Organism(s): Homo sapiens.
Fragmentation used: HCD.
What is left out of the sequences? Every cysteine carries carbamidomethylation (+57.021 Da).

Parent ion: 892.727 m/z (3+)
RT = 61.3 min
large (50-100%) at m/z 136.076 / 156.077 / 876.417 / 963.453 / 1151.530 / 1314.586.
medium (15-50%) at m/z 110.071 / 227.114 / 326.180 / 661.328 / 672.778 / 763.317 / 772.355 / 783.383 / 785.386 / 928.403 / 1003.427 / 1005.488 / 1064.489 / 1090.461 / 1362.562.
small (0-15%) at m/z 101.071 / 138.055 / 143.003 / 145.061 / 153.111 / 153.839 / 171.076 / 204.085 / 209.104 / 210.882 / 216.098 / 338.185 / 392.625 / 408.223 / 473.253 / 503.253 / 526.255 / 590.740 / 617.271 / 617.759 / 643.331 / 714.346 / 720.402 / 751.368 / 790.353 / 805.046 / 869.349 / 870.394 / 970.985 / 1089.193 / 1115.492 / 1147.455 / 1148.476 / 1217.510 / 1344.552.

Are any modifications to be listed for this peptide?
No.

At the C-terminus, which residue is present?
Histidine [H].

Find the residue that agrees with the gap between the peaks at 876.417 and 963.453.
A residue mass of 87.032, that of serine (S), matches the observed gap of 87.036.

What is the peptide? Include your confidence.
LSHTSSTSSDSGSQYSTSSQSTFVAH
Match probability: 0.99

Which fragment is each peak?
1151.53 y11, 963.45 y9, 156.08 y1, 1314.59 y12, 876.42 y8, 136.08 imm Y, 110.07 imm H, 661.33 y6, 227.11 y2, 1003.43 b10, 1362.56 b14, 1064.49 y10, 1090.46 b11, 763.32 b15(2+), 326.18 y3, 772.36 y7-NH3, 672.78 b14-H2O(2+), 473.25 y4, 870.39 b9-H2O, 216.10 internal SQ, 338.19 b3, 1344.55 b14-H2O, 617.76 b13(2+), 714.35 b7, 643.33 y6-H2O, 101.07 imm Q, 145.06 internal SG, 209.10 y2-H2O, 526.26 b5

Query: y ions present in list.
y1, y2, y3, y4, y6, y8, y9, y10, y11 and y12.